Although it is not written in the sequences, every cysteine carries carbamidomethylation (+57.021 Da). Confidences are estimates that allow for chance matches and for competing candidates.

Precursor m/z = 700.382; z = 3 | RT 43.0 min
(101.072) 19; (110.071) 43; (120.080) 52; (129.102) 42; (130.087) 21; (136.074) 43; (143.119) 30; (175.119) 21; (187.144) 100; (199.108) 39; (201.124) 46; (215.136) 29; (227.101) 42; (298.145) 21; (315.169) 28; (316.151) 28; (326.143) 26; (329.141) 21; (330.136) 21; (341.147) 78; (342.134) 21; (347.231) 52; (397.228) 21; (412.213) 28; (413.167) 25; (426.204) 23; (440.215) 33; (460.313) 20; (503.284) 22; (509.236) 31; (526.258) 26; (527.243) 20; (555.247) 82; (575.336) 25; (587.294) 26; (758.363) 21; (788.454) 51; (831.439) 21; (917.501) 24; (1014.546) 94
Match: TILSNQTVDIPENVDISLK
Match confidence: 0.90
Mods: none
Chemical formula: C91H155N23O33
Calculated mass: 2098.1158 Da
Share of listed intensity explained: 45%
Order not shown by the fragments: T1-I2, L3-I10, N13-V14, S17-K19
What each peak is: {"347.231": "y3", "460.313": "y4", "575.336": "y5", "788.454": "y7", "917.501": "y8", "1014.546": "y9", "215.136": "b2", "129.102": "y1-H2O", "130.087": "y1-NH3", "187.144": "a2", "315.169": "int LSN", "316.151": "int TVD", "341.147": "int PEN", "440.215": "int PENV", "101.072": "Imm-Q"}

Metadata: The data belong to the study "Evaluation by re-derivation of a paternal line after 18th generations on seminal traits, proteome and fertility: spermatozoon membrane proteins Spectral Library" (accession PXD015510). This sample is of Oryctolagus cuniculus cuniculus origin. The sample: strain: paternal line R; material: spermatozoa. The protease here was trypsin. Instrument: TripleTOF 5600.